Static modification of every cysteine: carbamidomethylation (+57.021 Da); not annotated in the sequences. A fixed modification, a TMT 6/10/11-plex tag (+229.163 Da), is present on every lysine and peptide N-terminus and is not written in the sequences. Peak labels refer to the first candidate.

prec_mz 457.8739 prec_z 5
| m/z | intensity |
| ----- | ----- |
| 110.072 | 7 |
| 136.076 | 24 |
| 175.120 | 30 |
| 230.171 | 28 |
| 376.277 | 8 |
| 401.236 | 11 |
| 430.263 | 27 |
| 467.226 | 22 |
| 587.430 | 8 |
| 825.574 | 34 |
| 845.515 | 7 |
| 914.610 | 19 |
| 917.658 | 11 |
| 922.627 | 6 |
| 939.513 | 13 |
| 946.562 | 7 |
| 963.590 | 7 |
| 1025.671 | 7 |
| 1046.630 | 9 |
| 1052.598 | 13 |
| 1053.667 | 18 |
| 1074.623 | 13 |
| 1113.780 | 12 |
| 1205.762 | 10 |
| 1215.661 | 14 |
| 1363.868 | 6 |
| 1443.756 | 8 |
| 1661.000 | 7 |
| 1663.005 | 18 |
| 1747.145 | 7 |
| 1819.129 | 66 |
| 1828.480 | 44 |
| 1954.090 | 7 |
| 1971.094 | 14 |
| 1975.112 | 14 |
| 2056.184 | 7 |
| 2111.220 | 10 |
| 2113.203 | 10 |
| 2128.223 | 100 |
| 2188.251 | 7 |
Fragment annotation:
  1819.129 b_9
  825.574 b_3-NH3
  175.120 y_1
  230.171 whole tag
  136.076 immonium Y
  467.226 y_3
  1053.667 b_5-NH3
  1215.661 y_7
  939.513 y_5
  1052.598 y_6
  2111.220 b_11
  1443.756 y_9
  587.430 b_1
  922.627 b_4-NH3
Top hit: KVRPMYLKDYER
ID confidence: 99%
Theoretical neutral mass: 2284.3334 Da | Error: -0.1 ppm | Bonds covered: 7 of 11 | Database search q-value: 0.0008 | Source protein: Protein KRI1 homolog (KRI1, Q8N9T8) | Location: 109-120 | Observed mass: 2284.333 Da

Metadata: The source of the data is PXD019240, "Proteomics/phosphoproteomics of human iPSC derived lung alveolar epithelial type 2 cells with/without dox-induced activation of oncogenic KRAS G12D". Taxon: Homo sapiens. The sample: strain: iPSC line with NKX2-1 GFP and SFTPC tdTomato reporters; material: iPSC-derived alveolar epithelial type 2 cells; genotype: doxycycline-inducible KRAS G12D in AAVS1; extract: whole proteome; tmt mix: doxycycline vs vehicle. Digestion was done with trypsin. Spectra from Q Exactive HF-X. Peaks come from MaxQuant's processed lists, in which most multiply charged fragments are given as 1+.